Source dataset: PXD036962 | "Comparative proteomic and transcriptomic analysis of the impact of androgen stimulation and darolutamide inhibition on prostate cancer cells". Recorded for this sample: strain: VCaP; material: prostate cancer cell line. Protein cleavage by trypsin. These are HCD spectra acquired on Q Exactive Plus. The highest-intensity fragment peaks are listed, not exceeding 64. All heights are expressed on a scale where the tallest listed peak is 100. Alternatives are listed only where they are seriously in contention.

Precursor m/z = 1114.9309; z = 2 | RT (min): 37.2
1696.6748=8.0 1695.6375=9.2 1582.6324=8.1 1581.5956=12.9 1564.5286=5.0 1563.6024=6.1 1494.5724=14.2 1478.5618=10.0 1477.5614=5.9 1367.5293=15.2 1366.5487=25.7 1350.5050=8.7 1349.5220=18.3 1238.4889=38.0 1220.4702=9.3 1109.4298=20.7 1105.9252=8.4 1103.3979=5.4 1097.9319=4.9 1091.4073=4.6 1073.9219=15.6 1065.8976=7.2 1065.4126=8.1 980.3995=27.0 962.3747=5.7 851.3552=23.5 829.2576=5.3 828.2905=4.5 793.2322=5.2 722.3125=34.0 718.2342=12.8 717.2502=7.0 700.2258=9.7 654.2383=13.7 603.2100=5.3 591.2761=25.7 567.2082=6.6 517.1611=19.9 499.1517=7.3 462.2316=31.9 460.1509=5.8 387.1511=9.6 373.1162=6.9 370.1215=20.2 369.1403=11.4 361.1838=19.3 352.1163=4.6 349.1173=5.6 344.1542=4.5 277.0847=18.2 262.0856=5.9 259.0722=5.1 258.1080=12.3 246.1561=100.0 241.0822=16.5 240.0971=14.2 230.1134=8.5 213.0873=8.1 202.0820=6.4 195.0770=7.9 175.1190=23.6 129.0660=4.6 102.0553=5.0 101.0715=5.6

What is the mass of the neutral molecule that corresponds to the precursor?
Neutral mass: 2227.847 Da; formula: (m/z − 1.00728) × 2.

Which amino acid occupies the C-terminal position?
Arginine (R).

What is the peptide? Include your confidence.
QEEM[Oxidation]NSQQEEEEMETDAR
Assignment confidence: 99%
Runners-up: none in contention

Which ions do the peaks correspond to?
a1: 101.0715
imm. E: 102.0553
y1: 175.1190
NS internal: 202.0820
a2: 230.1134
b2-H2O: 240.0971
b2-NH3: 241.0822
y2: 246.1561
b2: 258.1080
M[Oxidation]N internal: 262.0856
EM[Oxidation] internal: 277.0847
y3-NH3: 344.1542
M[Oxidation]NS internal: 349.1173
y3: 361.1838
b3-H2O: 369.1403
b3-NH3: 370.1215
b3: 387.1511
y4: 462.2316
b4-NH3: 517.1611
y5: 591.2761
b6-H2O: 717.2502
b6-NH3: 718.2342
y6: 722.3125
y7: 851.3552
y8: 980.3995
b9-NH3: 1103.3979
prec-H2O 2+: 1105.9252
y9: 1109.4298
y10-H2O: 1220.4702
y10: 1238.4889
y11-NH3: 1349.5220
y11: 1366.5487
y12-NH3: 1477.5614
y12-NH3 isotope: 1478.5618